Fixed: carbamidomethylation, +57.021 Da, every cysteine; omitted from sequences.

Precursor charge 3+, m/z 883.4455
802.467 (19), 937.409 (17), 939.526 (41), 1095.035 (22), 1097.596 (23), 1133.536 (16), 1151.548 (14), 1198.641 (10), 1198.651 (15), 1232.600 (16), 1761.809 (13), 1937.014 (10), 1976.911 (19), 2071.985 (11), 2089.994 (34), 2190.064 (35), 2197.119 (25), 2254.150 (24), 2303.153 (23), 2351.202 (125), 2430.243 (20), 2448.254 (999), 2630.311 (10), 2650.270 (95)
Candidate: AEPPGPYFYDLTVTSAHDQSLVLK [0.90]
Cleavages seen: 9 of 23 | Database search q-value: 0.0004 | Protein: Collagen alpha-3(VI) chain (COL6A3, P12111) | Location: 3012-3035 | Order taken from the database: A1-E2, P6-Y7, F8-V13, S15-A16, D18-K24
Interpreted peaks:
802.467 19 y7+
937.409 17 none
939.526 41 y8+
1095.035 22 none
1097.596 23 y10+
1133.536 16 none
1151.548 14 none
1198.641 10 y11+
1198.651 15 none
1232.600 16 none
1761.809 13 none
1937.014 10 y17+
1976.911 19 none
2071.985 11 none
2089.994 34 none
2190.064 35 none
2197.119 25 y19+
2254.150 24 y20+
2303.153 23 none
2351.202 125 y21+
2430.243 20 y22-H2O+
2448.254 999 y22+
2630.311 10 none
2650.270 95 none

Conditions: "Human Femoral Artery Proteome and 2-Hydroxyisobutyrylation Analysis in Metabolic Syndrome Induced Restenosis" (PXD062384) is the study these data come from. This sample is of Homo sapiens origin. Digestion enzyme: trypsin. Acquired on timsTOF Pro. Fragments with a clear isotope pattern were recalculated as singly charged ions.